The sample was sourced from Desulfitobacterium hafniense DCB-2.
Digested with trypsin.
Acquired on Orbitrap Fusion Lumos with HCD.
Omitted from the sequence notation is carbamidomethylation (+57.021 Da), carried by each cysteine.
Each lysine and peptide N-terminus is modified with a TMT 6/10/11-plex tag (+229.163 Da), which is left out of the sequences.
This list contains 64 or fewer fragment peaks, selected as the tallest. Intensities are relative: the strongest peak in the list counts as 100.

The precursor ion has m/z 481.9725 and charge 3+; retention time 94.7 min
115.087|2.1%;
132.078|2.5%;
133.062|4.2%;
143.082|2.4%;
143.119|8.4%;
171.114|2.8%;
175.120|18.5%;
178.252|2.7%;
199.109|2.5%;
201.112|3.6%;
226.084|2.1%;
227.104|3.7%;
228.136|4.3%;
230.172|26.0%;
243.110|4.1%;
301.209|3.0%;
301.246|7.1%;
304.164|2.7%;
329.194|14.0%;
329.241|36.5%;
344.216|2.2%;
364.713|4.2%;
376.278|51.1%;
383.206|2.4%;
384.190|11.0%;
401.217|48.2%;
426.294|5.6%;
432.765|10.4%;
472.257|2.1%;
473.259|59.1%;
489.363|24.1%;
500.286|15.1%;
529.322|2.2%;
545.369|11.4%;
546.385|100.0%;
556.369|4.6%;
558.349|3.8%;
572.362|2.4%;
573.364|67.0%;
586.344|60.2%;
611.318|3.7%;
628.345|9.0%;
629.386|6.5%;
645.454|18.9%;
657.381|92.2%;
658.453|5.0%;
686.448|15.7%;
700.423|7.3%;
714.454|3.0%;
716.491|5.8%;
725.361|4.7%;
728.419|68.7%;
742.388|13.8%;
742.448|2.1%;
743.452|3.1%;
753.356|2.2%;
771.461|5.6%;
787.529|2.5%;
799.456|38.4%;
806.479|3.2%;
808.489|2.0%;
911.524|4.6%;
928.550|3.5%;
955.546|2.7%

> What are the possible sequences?
AGDIAAAVGLK (confident, 99%)

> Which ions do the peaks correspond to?
y1 (376.278) | y2 (489.363) | y3 (546.385) | y4 (645.454) | y5 (716.491) | y6 (787.529) | b1 (301.209) | b3 (473.259) | b4 (586.344) | b5 (657.381) | b6 (728.419) | b7 (799.456) | b9 (955.546) | a4 (558.349) | a5 (629.386) | a6 (700.423) | a7 (771.461) | int(AA-CO) (115.087) | int(AA) (143.082) | int(AV-CO) (143.119) | int(AV) (171.114) | int(AVG) (228.136) | tag ion (230.172)

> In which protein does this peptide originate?
Elongation factor G (fusA, B8G1W3), residues 370 to 380.

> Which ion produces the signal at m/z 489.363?
Peak at m/z 489.363, assigned y2: the last 2 residues (LK), charge 1+.